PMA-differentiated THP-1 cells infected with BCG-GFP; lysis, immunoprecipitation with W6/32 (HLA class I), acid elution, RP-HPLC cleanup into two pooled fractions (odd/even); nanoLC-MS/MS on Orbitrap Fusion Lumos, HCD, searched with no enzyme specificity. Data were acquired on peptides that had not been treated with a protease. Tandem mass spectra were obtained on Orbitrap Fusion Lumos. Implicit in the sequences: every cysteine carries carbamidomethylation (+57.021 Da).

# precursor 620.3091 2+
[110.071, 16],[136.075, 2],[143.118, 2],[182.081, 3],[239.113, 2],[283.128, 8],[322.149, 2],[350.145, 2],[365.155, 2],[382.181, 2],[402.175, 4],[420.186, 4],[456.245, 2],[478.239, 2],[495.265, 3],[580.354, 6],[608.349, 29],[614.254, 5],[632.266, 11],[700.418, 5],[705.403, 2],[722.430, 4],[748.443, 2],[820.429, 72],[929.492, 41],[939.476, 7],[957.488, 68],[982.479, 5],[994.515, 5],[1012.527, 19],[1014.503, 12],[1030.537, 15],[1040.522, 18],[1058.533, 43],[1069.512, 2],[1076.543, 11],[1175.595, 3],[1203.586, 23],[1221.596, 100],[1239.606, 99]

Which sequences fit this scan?
[Gln->pyro-Glu]-QNRLLPDHTY
Chance of being right: 99%

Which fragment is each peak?
y1 at 182.081; y2 at 283.128; y3 at 420.186; y5 at 632.266; b3 at 382.181; b4 at 495.265; b5 at 608.349; b6 at 705.403; b7 at 820.429; b8 at 957.488; b9 at 1058.533; y3-H2O at 402.175; y5-H2O at 614.254; b3-NH3 at 365.155; b4-NH3 at 478.239; b8-H2O at 939.476; b9-H2O at 1040.522; a5 at 580.354; a8 at 929.492; a9 at 1030.537; precursor at 1239.606; int. HT at 239.113; int. PDH at 350.145; immonium H at 110.071; immonium Y at 136.075

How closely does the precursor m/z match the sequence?
By calculation the m/z is 620.3095, which means an error of -0.6 ppm.

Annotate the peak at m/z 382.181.
The peak at m/z 382.181 is assigned to b3, which represents the first 3 residues (QNR), charge 1+.